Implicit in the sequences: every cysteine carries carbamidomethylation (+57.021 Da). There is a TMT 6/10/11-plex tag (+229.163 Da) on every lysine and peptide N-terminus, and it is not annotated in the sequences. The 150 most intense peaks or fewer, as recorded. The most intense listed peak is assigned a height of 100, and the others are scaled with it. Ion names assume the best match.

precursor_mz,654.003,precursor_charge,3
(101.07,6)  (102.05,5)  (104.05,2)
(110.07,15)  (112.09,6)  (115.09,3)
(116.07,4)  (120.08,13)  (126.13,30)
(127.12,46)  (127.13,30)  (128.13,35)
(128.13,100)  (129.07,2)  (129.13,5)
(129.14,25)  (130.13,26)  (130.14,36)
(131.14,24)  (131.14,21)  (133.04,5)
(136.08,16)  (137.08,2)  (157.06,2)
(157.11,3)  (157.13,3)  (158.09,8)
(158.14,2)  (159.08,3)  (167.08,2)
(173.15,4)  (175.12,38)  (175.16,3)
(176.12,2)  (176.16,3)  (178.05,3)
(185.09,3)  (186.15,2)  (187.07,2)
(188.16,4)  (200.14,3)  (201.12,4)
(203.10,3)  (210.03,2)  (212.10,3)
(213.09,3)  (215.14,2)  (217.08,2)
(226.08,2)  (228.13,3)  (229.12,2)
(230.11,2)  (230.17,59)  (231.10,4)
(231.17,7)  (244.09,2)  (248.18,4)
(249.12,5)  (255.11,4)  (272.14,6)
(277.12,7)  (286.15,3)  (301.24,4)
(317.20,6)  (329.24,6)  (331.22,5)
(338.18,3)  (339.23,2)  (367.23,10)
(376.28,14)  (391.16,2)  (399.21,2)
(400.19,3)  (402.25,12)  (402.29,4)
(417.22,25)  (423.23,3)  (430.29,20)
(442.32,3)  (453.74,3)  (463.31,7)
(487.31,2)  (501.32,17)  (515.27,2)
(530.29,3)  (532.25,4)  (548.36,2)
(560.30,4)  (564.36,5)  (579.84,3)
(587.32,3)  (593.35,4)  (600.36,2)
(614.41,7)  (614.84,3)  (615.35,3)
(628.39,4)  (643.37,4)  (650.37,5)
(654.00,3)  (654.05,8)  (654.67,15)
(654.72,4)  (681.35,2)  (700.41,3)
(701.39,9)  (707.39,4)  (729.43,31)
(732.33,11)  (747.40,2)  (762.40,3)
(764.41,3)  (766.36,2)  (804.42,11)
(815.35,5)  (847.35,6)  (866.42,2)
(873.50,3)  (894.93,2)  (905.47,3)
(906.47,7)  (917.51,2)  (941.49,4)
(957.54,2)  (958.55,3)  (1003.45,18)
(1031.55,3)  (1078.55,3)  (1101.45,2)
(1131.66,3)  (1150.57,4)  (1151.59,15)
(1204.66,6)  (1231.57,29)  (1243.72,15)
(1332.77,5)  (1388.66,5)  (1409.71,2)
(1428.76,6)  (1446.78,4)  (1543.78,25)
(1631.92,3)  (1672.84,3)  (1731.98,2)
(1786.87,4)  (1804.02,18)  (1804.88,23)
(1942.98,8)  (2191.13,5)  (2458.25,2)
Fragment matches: reporter ion (128.13) | cleaved tag (230.17) | reporter ion (127.12) | y1 (175.12) | reporter ion (130.14) | reporter ion (128.13) | b5 (729.43) | reporter ion (127.13) | reporter ion (126.13) | y10 (1231.57) | reporter ion (130.13) | reporter ion (129.14) | b12 (1543.78) | y3 (417.22) | reporter ion (131.14) | reporter ion (131.14) | b2 (430.29) | y8 (1003.45) | b3 (501.32) | y6 (732.33) | y1-NH3 (158.09) | b4 (614.41) | cleaved tag isotope (231.17) | y2-NH3 (272.14) | y7 (847.35) | imm Q (101.07) | b11 (1428.76) | imm R-NH3 (112.09) | b1 (317.20) | reporter ion (129.13) | imm E (102.05) | y4 (532.25) | a2 (402.29) | y3-NH3 (400.19) | parent+++ (654.00) | b9++ (614.84) | b7 isotope (958.55) | y1-H2O (157.11) | y9-NH3 (1101.45) | y3-H2O (399.21) | y1 isotope (176.12) | b7 (957.54)
Sequences that fit:
  SLALDIDRDAEDQNR - 0.99
Modifications: only the fixed ones | Chemical formula: C77[13C]4H135N24[15N]O31 | Monoisotopic mass: 1958.9860 Da | Intensity explained: 60% | Organism: Homo sapiens | Measured neutral mass: 1958.987 Da

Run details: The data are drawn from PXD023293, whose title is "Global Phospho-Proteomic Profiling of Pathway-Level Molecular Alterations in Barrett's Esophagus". This sample is of Homo sapiens origin. Sample conditions: material: esophageal biopsy; multiplexed: Barrett's esophagus, paired adjacent normal and non-Barrett's control biopsies. Digest: trypsin. MS/MS acquired on Q Exactive HF-X. Note that fragments of known charge are reported as if singly charged.